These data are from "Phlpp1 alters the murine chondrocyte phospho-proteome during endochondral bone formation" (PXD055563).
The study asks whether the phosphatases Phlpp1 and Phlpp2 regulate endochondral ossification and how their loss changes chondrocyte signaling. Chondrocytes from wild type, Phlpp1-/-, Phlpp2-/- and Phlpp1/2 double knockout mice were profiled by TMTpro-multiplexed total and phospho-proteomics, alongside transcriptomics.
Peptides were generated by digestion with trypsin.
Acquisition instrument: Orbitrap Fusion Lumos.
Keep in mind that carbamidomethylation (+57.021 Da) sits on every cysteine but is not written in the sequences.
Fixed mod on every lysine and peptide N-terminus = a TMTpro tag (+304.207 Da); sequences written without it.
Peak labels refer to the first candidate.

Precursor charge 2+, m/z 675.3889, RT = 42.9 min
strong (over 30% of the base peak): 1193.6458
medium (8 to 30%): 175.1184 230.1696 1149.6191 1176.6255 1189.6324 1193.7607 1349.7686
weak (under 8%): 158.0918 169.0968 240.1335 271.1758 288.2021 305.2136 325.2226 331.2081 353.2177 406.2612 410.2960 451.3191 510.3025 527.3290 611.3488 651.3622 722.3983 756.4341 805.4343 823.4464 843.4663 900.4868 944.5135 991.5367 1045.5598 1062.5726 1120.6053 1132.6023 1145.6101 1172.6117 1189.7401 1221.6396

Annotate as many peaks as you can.
158.0918  y1-NH3
175.1184  y1
240.1335  internal PAA
271.1758  y2-NH3
288.2021  y2
305.2136  cleaved tag
353.2177  internal PAAI
406.2612  b1
510.3025  y5-NH3
527.3290  y5
611.3488  y6-NH3
651.3622  b4
722.3983  b5
756.4341  y8
805.4343  b6-H2O
823.4464  b6
843.4663  y9
944.5135  y10
991.5367  b8
1062.5726  b9
1349.7686  precursor

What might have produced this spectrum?
TTSGATPAAIR - 99%